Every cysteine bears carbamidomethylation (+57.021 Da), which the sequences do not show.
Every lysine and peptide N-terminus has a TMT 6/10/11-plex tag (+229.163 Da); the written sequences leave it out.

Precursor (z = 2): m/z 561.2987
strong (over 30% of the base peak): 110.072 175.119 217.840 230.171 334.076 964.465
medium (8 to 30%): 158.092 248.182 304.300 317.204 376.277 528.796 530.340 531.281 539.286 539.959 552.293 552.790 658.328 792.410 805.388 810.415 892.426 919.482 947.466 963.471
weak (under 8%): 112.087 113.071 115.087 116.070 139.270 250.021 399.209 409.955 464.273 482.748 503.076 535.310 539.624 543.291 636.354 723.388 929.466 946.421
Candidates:
* SFATSSHR (secure, 99%)
Elemental formula: C45[13C]4H77N14[15N]O15
Precursor mass error: +0.0 ppm
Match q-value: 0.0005
Neutral mass: 1120.583 Da
Peaks accounted for:
ion	m/z
y1	175.119
Imm-H	110.072
whole tag	230.171
precursor-NH3++	552.790
precursor-H2O++	552.293
b6	810.415
y1-NH3	158.092
b7	947.466
y7	805.388
y6	658.328
b1	317.204
b6-H2O	792.410
a7	919.482
b5	723.388
b4	636.354
b2	464.273
Imm-R-NH3	112.087
y3	399.209
b7-H2O	929.466
b3	535.310

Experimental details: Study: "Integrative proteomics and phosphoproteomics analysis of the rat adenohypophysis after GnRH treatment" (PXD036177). The sample under study is from Rattus norvegicus. Conditions of this sample: material: adenohypophysis; multiplexed conditions: negative control and GnRH (gonadorelin) treated. Proteins were digested with trypsin. Instrument: Q Exactive HF, HCD.